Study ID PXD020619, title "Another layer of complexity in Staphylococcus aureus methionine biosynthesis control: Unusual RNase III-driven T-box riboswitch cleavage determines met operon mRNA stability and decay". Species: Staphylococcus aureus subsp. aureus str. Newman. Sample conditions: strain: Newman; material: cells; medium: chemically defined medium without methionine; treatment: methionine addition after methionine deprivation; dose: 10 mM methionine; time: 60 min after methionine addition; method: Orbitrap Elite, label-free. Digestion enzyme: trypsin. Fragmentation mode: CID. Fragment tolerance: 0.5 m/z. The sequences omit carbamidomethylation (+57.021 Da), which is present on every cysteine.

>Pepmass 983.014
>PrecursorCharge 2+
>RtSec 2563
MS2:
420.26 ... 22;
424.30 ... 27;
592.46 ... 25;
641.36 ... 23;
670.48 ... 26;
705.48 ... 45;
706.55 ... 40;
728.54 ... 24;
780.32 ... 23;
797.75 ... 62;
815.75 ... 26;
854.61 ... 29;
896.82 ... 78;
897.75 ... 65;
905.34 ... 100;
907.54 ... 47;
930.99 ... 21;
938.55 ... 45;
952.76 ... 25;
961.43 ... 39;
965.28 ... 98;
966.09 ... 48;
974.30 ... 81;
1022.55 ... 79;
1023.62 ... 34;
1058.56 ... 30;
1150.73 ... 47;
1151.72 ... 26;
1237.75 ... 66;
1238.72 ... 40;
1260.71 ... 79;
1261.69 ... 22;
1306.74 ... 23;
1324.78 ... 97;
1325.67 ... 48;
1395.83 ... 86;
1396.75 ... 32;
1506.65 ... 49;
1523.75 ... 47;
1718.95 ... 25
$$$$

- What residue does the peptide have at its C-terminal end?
  K, that is, lysine.

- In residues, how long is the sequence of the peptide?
  Residue count: 20.

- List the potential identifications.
  GVTLAQASSKDSDIATTATK (prob. 99%)

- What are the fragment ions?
  m/z 420.26: y4
m/z 424.30: b5-H2O
m/z 592.46: y6
m/z 641.36: b7
m/z 705.48: y7
m/z 728.54: b8
m/z 854.61: y17++
m/z 905.34: y18++
m/z 907.54: y9
m/z 974.30: p-H2O++
m/z 1022.55: y10
m/z 1023.62: y10 iso1
m/z 1058.56: b11
m/z 1150.73: y11
m/z 1151.72: y11 iso1
m/z 1237.75: y12
m/z 1238.72: y12 iso1
m/z 1260.71: b13
m/z 1261.69: b13 iso1
m/z 1306.74: y13-H2O
m/z 1324.78: y13
m/z 1325.67: y13 iso1
m/z 1395.83: y14
m/z 1396.75: y14 iso1
m/z 1523.75: y15

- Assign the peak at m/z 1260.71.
  m/z 1260.71 is labelled b13, which refers to the first 13 residues (GVTLAQASSKDSD), charge 1+.

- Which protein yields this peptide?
  Large ribosomal subunit protein uL18 (rplR, A6QJ76), residues 50 to 69.